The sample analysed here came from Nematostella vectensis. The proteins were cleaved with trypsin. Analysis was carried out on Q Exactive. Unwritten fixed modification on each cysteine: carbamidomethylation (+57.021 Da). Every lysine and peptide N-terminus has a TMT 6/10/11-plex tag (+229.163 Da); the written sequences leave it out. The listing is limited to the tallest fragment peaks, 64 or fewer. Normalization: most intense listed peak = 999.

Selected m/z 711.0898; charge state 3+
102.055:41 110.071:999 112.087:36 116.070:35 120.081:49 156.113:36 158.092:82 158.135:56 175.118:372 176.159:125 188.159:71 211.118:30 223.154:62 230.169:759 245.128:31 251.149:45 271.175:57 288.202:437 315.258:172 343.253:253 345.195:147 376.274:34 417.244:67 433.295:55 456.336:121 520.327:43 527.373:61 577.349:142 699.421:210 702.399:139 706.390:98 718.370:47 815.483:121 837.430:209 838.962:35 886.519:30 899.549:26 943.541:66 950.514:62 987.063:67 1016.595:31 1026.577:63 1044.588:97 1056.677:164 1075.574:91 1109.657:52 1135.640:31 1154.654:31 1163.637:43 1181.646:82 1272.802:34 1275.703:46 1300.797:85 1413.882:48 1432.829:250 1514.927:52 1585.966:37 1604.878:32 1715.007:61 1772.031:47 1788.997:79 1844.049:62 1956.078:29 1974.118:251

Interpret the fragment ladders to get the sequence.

A precursor at m/z 711.0898 with charge 3+ means a neutral mass of 2130.248 Da.

y ions: C-terminus first, starting mass water plus a proton (19.018):
y1 175.118: +156.100 = R
y2 288.202: +113.084 = L/I
y3 417.244: +129.042 = E
y? 718.370: +301.126 = tentatively D + W, order unknown
y? 1075.574: +357.204 = a stretch that the mass alone does not identify
y? 1432.829: +357.255 = K(+229.16)
y? 1604.878: +172.049 = tentatively D + G, order unknown
y? 1788.997: +184.119 = tentatively A + L/I, order unknown
Gap from the last y ion to MH+: 342.26 = L/I with the terminal +229.16

The b ladder begins at 1.007 (a proton) and is read from the N-terminus:
b1 343.253: +342.246 = L/I with the terminal +229.16
b2 456.336: +113.083 = L/I
b3 527.373: +71.037 = A
b5 699.421: +172.048 = tentatively D + G, order unknown
b6 1056.677: +357.256 = K(+229.16)
b8 1300.797: +244.120 = tentatively F + P, or L/I + M, order unknown
b9 1413.882: +113.085 = L/I
b10 1514.927: +101.045 = T
b11 1585.966: +71.039 = A
b12 1715.007: +129.041 = E
b13 1844.049: +129.042 = E
Last b ion to MH+ minus water: 269.20 = tentatively L/I + R, order unknown

That gives LLA{172.048}K{244.120}LTAEELR; these steps do not settle the rest. Mass does not tell L from I, so L stands for either.

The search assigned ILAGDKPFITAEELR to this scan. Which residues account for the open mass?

- GD: calculated 172.048, observed 172.048
- PF: calculated 244.121, observed 244.120
Whole peptide: calculated 2130.245 Da, measured 2130.248.

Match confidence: 99%
Peak assignments: 102.06 is E immonium | 112.09 is R-NH3 immonium | 120.08 is F immonium | 158.09 is y1-NH3 | 175.12 is y1 | 230.17 is whole tag | 245.13 is internal PF | 271.18 is y2-NH3 | 288.20 is y2 | 315.26 is a1 | 343.25 is b1 | 417.24 is y3 | 456.34 is b2 | 520.33 is b6-NH3^2+ | 527.37 is b3 | 699.42 is b5 | 718.37 is y6 | 1056.68 is b6 | 1075.57 is y9 | 1272.80 is a8 | 1300.80 is b8 | 1413.88 is b9 | 1432.83 is y10 | 1514.93 is b10 | 1585.97 is b11 | 1604.88 is y12 | 1715.01 is b12 | 1789.00 is y14 | 1844.05 is b13